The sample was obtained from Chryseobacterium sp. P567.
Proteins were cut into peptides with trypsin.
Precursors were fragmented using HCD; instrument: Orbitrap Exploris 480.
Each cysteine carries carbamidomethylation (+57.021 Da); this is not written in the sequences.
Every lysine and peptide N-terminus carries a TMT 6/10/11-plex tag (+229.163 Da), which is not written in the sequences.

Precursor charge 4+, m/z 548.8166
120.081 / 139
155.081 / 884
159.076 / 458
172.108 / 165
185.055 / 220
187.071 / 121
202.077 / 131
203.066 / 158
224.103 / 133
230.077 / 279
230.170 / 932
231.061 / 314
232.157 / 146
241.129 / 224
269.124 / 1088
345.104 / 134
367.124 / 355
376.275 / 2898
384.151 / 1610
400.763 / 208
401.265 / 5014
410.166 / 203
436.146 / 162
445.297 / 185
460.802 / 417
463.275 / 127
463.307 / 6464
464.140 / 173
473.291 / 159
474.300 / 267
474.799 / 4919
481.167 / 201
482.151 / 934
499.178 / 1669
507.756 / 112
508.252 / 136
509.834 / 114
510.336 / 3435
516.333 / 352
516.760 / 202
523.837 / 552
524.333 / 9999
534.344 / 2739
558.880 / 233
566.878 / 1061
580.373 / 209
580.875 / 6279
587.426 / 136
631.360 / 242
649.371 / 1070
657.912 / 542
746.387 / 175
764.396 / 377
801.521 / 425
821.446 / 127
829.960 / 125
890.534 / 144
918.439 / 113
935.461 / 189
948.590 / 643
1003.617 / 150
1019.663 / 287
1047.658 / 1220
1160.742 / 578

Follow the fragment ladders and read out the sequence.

The precursor ion (m/z 548.8166, charge 4+) has a neutral mass of 2191.237 Da.

y-ion ladder, read starting at the C-terminus, from H2O plus a proton (19.018):
y1 376.275: +357.257 = K(+229.16)
y2 463.307: +87.032 = S
y3 534.344: +71.037 = A
y4 649.371: +115.027 = D
y5 764.396: +115.025 = D
y7 935.461: +171.065 = perhaps G + N (order unknown)
Gap from the last y ion to MH+: 1256.78 = a stretch that the mass alone does not identify

b ladder from the N-terminus, baseline proton = 1.007:
b1 587.426: +586.419 = K(+229.16) with the terminal +229.16
b3 801.521: +214.095 = perhaps D + V (order unknown)
b4 948.590: +147.069 = F
b5 1047.658: +99.068 = V
b6 1160.742: +113.084 = L/I

Across the two ladders, b 1160.742 to the complement of y 935.461: 97.05 = P

The steps fix K{214.095}FVLP{171.065}DDASK, where a mass stands for residues that they leave open. Leu and Ile weigh the same, so both are written L.

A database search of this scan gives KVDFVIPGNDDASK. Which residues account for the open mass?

The gap of 214.095 is VD, calculated 214.095.
The gap of 171.065 is GN, calculated 171.064.
The whole peptide comes to 2191.246 Da, against 2191.237 measured.

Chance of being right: 0.99
Fragment ions: 376.275 is y1, 463.307 is y2, 232.157 is y2^2+, 534.344 is y3, 649.371 is y4, 764.396 is y5, 935.461 is y7, 516.760 is y8^2+, 587.426 is b1, 801.521 is b3, 401.265 is b3^2+, 948.590 is b4, 474.799 is b4^2+, 1047.658 is b5, 524.333 is b5^2+, 1160.742 is b6, 580.875 is b6^2+, 657.912 is b8^2+, 829.960 is b11^2+, 445.297 is y2-H2O, 516.333 is y3-H2O, 631.360 is y4-H2O, 746.387 is y5-H2O, 918.439 is y7-NH3, 507.756 is y8-H2O^2+, 508.252 is y8-NH3^2+, 821.446 is b11-NH3^2+, 1019.663 is a5, 155.081 is int(PG), 159.076 is int(AS), 187.071 is int(DA), 203.066 is int(DD-CO), 230.077 is int(ND), 231.061 is int(DD), 269.124 is int(PGN), 345.104 is int(NDD), 384.151 is int(PGND), 499.178 is int(PGNDD), 120.081 is immonium F, 230.170 is intact tag